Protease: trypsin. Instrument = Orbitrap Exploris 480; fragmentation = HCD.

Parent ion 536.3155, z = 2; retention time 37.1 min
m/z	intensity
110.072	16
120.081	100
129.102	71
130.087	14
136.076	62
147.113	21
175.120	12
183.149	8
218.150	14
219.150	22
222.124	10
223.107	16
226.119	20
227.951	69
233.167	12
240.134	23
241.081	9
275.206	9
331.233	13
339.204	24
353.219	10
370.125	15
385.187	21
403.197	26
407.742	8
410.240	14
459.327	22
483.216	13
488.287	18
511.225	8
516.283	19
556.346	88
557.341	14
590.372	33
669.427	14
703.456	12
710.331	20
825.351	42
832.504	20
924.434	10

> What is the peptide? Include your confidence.
[Gln->pyro-Glu]-QKYLPQLAK
Match probability: 99%

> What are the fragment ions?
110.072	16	unknown
120.081	100	unknown
129.102	71	y1-18
130.087	14	y1-17
136.076	62	imm. Y
147.113	21	y1
175.120	12	unknown
183.149	8	unknown
218.150	14	y2
219.150	22	unknown
222.124	10	b2-18
223.107	16	b2-17
226.119	20	unknown
227.951	69	unknown
233.167	12	unknown
240.134	23	b2
241.081	9	unknown
275.206	9	unknown
331.233	13	y3
339.204	24	int. LPQ
353.219	10	unknown
370.125	15	unknown
385.187	21	b3-18
403.197	26	b3
407.742	8	unknown
410.240	14	int. PQLA
459.327	22	unknown
483.216	13	unknown
488.287	18	a4
511.225	8	unknown
516.283	19	b4
556.346	88	y5
557.341	14	unknown
590.372	33	unknown
669.427	14	y6
703.456	12	unknown
710.331	20	unknown
825.351	42	unknown
832.504	20	y7
924.434	10	unknown

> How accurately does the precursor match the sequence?
The deviation from the calculated m/z of 536.3135 is +3.7 ppm.